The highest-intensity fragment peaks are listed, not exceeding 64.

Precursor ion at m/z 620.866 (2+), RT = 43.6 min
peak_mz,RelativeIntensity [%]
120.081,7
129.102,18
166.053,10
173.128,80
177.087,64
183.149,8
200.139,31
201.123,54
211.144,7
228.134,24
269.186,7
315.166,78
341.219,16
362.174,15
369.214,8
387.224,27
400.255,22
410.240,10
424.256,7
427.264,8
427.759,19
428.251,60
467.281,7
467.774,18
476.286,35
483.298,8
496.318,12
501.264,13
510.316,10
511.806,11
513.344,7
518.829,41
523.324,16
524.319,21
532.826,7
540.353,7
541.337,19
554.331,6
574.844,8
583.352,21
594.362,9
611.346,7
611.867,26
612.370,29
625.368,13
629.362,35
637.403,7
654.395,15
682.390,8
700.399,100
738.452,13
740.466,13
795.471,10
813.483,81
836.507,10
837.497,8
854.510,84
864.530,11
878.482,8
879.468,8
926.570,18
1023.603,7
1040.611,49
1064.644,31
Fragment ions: 173.128 a2, 177.087 y2, 183.149 internal PL-CO, 200.139 internal AK, 201.123 b2, 211.144 internal PL, 228.134 internal NL, 315.166 b3, 341.219 internal NLL, 369.214 y4-H2O, 387.224 y4, 400.255 a4, 410.240 b4-H2O, 427.264 internal LAKN, 427.759 b8^2, 428.251 b4, 467.281 b9-H2O^2, 467.774 b9-NH3^2, 476.286 b9^2, 501.264 y5, 511.806 y10-H2O^2, 523.324 b5-H2O, 524.319 b10-NH3^2, 532.826 b10^2, 541.337 b5, 574.844 b11-NH3^2, 583.352 b11^2, 594.362 b6-H2O, 611.346 y6-H2O, 611.867 precursor-H2O^2, 612.370 b6, 629.362 y6, 682.390 y7-H2O, 700.399 y7, 740.466 b7, 795.471 y8-H2O, 813.483 y8, 836.507 b8-H2O, 854.510 b8, 926.570 y9, 1040.611 y10, 1064.644 b10
Proposed sequence: TVNLLAKNPLTG (99%)
PTMs: none; Share of listed intensity explained: 83%

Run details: Recorded for this sample: run type: standard. The method of fragmentation was HCD. The peptides are synthetic standards.